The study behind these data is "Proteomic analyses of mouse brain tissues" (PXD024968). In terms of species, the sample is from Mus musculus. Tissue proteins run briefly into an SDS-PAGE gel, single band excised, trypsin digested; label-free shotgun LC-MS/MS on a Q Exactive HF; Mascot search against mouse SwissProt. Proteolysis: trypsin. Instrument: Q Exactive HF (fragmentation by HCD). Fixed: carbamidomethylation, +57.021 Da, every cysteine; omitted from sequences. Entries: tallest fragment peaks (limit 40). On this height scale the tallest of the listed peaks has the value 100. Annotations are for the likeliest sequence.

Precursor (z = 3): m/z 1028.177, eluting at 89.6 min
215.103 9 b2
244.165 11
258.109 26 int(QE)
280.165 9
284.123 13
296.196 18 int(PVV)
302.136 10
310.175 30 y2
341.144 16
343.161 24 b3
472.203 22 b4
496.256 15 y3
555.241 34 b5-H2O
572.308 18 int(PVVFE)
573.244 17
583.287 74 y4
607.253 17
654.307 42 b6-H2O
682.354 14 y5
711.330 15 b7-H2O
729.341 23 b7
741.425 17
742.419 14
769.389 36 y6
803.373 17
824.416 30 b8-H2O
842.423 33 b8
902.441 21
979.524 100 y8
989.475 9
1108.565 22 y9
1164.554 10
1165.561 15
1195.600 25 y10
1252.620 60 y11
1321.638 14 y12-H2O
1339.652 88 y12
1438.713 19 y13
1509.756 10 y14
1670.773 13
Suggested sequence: DVQETVGLPVVFECAVSGSEPISVSWYK - 99%
Calculated mass: 3081.5005 Da | Matched intensity: 79% | Bonds covered: 17 of 27 | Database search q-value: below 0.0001 | Protein match: Titin (Ttn, A2ASS6) | Residues: 8953-8980 | Species: Mus musculus | Observed mass: 3081.509 Da